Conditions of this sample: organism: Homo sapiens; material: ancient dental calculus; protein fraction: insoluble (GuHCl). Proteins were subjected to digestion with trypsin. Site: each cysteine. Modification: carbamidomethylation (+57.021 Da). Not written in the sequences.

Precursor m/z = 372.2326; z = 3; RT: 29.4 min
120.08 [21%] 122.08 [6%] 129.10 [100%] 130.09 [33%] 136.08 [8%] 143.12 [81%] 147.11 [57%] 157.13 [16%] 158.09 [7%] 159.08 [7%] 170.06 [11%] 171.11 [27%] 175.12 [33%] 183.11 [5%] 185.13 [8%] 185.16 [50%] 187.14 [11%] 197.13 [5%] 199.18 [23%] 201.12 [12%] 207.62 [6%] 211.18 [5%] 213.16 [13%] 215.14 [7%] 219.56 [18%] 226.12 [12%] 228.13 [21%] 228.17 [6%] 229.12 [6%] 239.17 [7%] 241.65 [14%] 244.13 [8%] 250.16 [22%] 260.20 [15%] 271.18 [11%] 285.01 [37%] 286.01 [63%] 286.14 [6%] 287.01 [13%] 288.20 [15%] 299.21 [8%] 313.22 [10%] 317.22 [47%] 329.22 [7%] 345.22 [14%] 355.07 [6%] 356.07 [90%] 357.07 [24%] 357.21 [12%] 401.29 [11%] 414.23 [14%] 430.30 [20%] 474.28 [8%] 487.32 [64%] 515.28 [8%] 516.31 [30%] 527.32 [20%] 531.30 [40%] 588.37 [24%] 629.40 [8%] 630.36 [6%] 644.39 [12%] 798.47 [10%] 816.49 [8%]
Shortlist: {"AVKN[Deamidated]LTGLGLK": 0.99}
Formula: C50H91N13O15
Mass error: +0.2 ppm
Explained intensity: 43%
Bonds covered: 9 of 10
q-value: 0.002
Fragment matches:
120.08 [21%] [?] 122.08 [6%] [?] 129.10 [100%] [y1-H2O] 130.09 [33%] [y1-NH3] 136.08 [8%] [?] 143.12 [81%] [a2] 147.11 [57%] [y1] 157.13 [16%] [?] 158.09 [7%] [?] 159.08 [7%] [?] 170.06 [11%] [?] 171.11 [27%] [b2] 175.12 [33%] [?] 183.11 [5%] [?] 185.13 [8%] [?] 185.16 [50%] [?] 187.14 [11%] [?] 197.13 [5%] [?] 199.18 [23%] [?] 201.12 [12%] [?] 207.62 [6%] [b4^2+] 211.18 [5%] [?] 213.16 [13%] [?] 215.14 [7%] [?] 219.56 [18%] [?] 226.12 [12%] [?] 228.13 [21%] [int GLG] 228.17 [6%] [?] 229.12 [6%] [?] 239.17 [7%] [?] 241.65 [14%] [?] 244.13 [8%] [?] 250.16 [22%] [?] 260.20 [15%] [y2] 271.18 [11%] [?] 285.01 [37%] [?] 286.01 [63%] [?] 286.14 [6%] [?] 287.01 [13%] [?] 288.20 [15%] [?] 299.21 [8%] [b3] 313.22 [10%] [?] 317.22 [47%] [y3] 329.22 [7%] [?] 345.22 [14%] [?] 355.07 [6%] [?] 356.07 [90%] [?] 357.07 [24%] [?] 357.21 [12%] [int KN[Deamidated]L] 401.29 [11%] [?] 414.23 [14%] [b4] 430.30 [20%] [y4] 474.28 [8%] [?] 487.32 [64%] [y5] 515.28 [8%] [?] 516.31 [30%] [?] 527.32 [20%] [b5] 531.30 [40%] [?] 588.37 [24%] [y6] 629.40 [8%] [?] 630.36 [6%] [?] 644.39 [12%] [?] 798.47 [10%] [b8] 816.49 [8%] [y8]